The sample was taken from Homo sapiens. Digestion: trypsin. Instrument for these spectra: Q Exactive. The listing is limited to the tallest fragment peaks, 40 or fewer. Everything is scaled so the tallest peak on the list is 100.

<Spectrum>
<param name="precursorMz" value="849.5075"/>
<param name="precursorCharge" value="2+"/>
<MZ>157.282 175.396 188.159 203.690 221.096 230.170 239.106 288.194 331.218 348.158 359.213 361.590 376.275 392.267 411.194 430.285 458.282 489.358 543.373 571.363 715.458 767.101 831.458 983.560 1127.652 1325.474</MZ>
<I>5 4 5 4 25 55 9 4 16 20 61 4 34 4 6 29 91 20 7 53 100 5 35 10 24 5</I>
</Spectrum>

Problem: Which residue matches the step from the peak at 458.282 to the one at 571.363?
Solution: The spacing comes out at 113.081. That corresponds to leucine or isoleucine (L/I), residue mass 113.084.

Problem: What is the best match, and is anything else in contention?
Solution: {"[+229.1629]-EVIPISDPELK[+229.1629]": 0.99}

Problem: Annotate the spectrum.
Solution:
230.17 → tag ion
331.22 → a1+
359.21 → b1+
376.28 → y1+
430.29 → a2+
458.28 → b2+
489.36 → y2+
543.37 → a3+
571.36 → b3+
715.46 → y4+
983.56 → b7+
1127.65 → y8+

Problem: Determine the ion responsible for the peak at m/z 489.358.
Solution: You are looking at y2+ at m/z 489.358, which corresponds to the last 2 residues (LK), charge 1+.

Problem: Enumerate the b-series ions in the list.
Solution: b1, b2, b3 and b7.

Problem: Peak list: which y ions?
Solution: y1, y2, y4 and y8.